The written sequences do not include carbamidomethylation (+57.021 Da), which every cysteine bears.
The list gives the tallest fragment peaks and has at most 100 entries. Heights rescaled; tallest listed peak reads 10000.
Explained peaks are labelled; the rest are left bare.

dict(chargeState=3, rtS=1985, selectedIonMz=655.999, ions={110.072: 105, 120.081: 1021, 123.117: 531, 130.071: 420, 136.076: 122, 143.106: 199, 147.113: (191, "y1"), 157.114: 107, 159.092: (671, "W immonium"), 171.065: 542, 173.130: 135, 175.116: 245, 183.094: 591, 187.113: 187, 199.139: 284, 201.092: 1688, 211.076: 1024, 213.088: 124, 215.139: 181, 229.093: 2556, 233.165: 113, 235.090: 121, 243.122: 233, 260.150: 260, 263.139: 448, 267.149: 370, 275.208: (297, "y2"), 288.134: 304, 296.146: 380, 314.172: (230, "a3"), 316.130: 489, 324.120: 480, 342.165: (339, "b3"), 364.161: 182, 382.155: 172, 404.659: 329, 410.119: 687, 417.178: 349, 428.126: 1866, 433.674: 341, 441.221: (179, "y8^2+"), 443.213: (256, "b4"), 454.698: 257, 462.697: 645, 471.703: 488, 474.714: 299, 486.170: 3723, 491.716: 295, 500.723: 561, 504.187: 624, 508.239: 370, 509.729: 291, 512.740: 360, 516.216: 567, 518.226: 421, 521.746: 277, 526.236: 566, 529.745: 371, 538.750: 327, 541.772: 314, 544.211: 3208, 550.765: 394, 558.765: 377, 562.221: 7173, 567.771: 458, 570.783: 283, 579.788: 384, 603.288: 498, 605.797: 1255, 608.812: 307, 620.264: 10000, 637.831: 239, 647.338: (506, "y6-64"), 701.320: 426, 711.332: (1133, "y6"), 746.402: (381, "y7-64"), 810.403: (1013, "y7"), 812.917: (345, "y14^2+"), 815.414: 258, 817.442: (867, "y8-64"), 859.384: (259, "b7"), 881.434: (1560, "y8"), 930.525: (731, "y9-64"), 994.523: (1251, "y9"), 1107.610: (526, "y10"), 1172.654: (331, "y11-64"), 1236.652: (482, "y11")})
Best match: (+26)-DSITTWEILAVSM(ox)SDKK
Probability: 0.40
Not ruled out: something else (0.60)
Neutral mass: 1964.975 Da

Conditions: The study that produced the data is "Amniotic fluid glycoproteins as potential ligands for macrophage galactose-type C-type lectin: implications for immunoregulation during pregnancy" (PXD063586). Origin (species): Homo sapiens. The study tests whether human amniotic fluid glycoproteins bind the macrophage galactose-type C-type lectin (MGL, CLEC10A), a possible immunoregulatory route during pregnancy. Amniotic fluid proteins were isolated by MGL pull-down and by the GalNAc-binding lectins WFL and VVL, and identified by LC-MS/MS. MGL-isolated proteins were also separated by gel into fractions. Recorded for this sample: material: amniotic fluid. The protease used was trypsin. These spectra were measured on Orbitrap Exploris 480.